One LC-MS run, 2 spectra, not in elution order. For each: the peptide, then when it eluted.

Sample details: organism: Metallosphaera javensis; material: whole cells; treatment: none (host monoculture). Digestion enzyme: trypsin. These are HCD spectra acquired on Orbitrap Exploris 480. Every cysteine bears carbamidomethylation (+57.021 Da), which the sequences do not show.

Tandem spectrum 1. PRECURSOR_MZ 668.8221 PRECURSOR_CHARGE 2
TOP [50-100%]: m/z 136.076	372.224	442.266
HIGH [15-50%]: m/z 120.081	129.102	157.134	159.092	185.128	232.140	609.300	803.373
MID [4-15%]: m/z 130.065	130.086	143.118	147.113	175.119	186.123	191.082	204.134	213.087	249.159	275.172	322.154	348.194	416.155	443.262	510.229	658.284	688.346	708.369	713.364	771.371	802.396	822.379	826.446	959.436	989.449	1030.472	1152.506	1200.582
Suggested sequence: ALYWDNMAPAGK - 0.99
Fragment annotation: imm Y 136.076, y4 372.224, a2 157.134, y1-H2O 129.102, y8 803.373, imm W 159.092, b2 185.128, y2 204.134, y9 989.449, y5 443.262, y1 147.113, y7 688.346, y1-NH3 130.086, WDN internal 416.155, b3 348.194, y2-H2O 186.123, y10 1152.506, y3 275.172
tR = 48.0 min

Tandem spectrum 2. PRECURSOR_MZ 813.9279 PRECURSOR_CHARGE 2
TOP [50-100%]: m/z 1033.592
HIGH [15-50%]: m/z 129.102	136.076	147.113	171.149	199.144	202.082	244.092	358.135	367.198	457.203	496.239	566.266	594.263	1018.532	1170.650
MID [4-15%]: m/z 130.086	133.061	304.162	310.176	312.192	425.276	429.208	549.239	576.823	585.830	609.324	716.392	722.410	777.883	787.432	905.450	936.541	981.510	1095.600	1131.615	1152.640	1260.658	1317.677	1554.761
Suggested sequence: DQNVHPTIIIEGYK - 0.99
Fragment annotation: y9 1033.592, b3 358.135, b2 244.092, b5 594.263, y10 1170.650, imm Y 136.076, y1 147.113, b4 457.203, y3 367.198, b9 1018.532, a5 566.266, y4 496.239, y1-H2O 129.102, y5 609.324, y1-NH3 130.086, a4 429.208, b8 905.450, b12 1317.677, y10²⁺ 585.830, PTII internal 425.276, y2 310.176, y10-H2O 1152.640, b10 1131.615, PTI internal 312.192, y6 722.410, y10-H2O²⁺ 576.823, y8 936.541, b11 1260.658
tR = 57.2 min